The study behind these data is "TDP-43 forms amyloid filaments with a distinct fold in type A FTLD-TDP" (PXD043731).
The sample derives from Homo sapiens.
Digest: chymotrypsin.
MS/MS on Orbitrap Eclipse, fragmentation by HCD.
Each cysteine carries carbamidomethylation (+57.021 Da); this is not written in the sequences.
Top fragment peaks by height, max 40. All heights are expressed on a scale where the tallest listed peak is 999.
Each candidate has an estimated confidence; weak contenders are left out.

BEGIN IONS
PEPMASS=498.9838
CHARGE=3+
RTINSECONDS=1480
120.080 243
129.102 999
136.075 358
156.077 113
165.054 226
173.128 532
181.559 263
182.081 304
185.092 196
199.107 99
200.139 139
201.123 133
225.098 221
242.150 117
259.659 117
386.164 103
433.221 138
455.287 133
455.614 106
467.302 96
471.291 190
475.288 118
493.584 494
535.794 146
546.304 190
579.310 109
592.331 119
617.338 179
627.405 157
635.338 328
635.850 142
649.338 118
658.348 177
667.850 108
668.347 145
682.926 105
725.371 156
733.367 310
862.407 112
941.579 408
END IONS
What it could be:
#1 IQAKLPGIAKKKAE, 0.60
Measured neutral mass: 1493.930 Da
Peak annotations: 941.579 -> y9, 471.291 -> y9^2, 627.405 -> y12^2, 475.288 -> y4, 242.150 -> b2